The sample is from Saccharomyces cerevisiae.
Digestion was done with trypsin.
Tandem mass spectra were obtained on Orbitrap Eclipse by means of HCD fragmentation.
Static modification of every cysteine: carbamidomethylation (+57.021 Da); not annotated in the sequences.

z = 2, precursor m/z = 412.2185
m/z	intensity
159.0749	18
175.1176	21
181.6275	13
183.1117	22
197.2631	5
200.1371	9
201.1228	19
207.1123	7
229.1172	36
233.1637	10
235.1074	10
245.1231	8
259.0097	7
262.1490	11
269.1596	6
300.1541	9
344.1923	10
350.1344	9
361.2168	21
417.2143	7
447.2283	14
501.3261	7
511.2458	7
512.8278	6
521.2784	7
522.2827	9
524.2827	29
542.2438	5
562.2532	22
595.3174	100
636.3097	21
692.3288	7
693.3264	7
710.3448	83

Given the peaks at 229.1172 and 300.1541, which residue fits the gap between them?
The difference is 71.0369, which corresponds to alanine (A), residue mass 71.0371.

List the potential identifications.
LDAYVSR
Conf.: very strong, 99%
Runners-up: none close

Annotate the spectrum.
y(1): 175.1176
y(2): 262.1490
y(3): 361.2168
y(4): 524.2827
y(5): 595.3174
y(6): 710.3448
b(2): 229.1172
b(3): 300.1541
y(2)-NH3: 245.1231
y(3)-NH3: 344.1923
y(6)-H2O: 692.3288
y(6)-NH3: 693.3264
a(2): 201.1228
AY-CO internal: 207.1123
AY internal: 235.1074
DAY internal: 350.1344

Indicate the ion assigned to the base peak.
m/z 595.3174 represents y(5), namely the last 5 residues (AYVSR), charge 1+.

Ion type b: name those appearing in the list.
b2 and b3.